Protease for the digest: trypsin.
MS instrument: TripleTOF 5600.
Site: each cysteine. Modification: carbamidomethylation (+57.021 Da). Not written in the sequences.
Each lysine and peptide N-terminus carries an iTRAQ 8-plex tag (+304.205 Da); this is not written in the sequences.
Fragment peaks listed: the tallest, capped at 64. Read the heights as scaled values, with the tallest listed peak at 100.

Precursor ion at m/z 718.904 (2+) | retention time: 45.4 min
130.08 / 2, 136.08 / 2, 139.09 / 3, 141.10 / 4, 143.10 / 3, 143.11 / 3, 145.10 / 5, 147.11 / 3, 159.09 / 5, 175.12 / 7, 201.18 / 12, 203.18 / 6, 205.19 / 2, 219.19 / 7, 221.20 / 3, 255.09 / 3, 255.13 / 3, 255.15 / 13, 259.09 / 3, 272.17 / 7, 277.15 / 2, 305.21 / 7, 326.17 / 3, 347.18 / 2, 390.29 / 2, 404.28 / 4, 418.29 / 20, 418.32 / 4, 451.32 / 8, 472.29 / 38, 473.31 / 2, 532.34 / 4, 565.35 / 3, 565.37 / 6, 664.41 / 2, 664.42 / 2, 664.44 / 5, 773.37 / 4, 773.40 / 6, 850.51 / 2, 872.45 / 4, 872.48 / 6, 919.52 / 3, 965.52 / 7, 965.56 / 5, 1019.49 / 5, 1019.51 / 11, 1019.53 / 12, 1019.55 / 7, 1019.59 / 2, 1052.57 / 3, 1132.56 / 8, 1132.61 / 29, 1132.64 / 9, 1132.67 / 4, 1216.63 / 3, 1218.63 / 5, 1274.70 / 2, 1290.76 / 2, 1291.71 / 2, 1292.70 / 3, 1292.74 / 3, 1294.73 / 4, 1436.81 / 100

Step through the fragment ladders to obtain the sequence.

The precursor appears at m/z 718.904 with charge 2+; its neutral mass is 1435.793 Da.

y ladder, starting at 19.018 for water plus a proton, read from the C-terminus:
y1 175.12: +156.10 = R
y2 272.17: +97.05 = P
y4 472.29: +200.12 = a gap that may be L/I + S, or T + V (this step gives no order)
y6 773.40: +301.11 = a gap that may be D + W (this step gives no order)
y7 872.45: +99.05 = V
y8 1019.53: +147.08 = F
Gap from the last y ion to MH+: 417.27 = L/I with the terminal +304.21

b series, reading in from the N-terminus, initial value a proton (1.007):
b1 418.29: +417.28 = L/I with the terminal +304.21
b2 565.37: +147.08 = F
b3 664.42: +99.05 = V
b4 850.51: +186.09 = W
b5 965.52: +115.01 = D

These singly charged ions give only part of the sequence: LFVWD(200.12 Da)PR. Leu and Ile weigh the same, so both are written L.

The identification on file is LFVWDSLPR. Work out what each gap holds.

- SL: calculated 200.116, observed 200.12
Total: 1435.813 Da calculated, 1435.793 Da from the precursor.

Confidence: very high, 99%
Fragment annotation: Imm-W = 159.09 | y(1) = 175.12 | y(2)-NH3 = 255.15 | y(2) = 272.17 | b(1) = 418.29 | y(4) = 472.29 | b(2) = 565.37 | b(3) = 664.42 | y(6) = 773.40 | b(4) = 850.51 | y(7) = 872.45 | b(5) = 965.52 | y(8) = 1019.53 | b(6) = 1052.57 | precursor = 1436.81